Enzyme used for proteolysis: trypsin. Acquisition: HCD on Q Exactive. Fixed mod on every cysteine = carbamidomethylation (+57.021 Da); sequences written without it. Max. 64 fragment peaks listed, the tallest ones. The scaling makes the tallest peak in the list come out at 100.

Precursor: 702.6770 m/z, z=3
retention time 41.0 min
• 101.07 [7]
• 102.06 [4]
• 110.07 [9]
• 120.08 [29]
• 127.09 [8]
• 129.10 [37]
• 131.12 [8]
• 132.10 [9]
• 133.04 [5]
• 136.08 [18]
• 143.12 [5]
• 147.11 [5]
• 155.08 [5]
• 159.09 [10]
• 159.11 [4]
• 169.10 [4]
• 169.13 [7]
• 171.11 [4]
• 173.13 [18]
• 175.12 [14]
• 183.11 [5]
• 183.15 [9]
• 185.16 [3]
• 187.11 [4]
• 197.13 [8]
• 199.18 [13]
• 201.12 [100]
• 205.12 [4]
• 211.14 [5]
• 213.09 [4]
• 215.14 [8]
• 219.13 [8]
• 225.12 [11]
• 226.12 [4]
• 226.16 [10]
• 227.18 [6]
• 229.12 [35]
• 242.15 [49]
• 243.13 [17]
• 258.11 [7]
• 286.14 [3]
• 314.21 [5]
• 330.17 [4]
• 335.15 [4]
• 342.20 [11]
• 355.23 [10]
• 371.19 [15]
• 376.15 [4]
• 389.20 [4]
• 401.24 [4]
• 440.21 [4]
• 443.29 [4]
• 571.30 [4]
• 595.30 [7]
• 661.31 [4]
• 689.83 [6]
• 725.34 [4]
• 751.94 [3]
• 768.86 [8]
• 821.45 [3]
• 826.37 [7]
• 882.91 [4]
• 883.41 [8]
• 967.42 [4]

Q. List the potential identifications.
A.
- DLIIDSAGPKENEEFLCR	very high

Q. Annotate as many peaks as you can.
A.
175.12,y(1) +R
335.15,y(2) +C
595.30,y(4) +FL
967.42,y(7) +NEE
661.31,y(10)(2+) +PKE
689.83,y(11)(2+) +G
725.34,y(12)(2+) +A
768.86,y(13)(2+) +S
826.37,y(14)(2+) +D
882.91,y(15)(2+) +I
229.12,b(2) +DL
342.20,b(3) +I
201.12,a(2)
314.21,a(3)
226.12,internal AGP
102.06,imm. E
120.08,imm. F
133.04,imm. C(cam)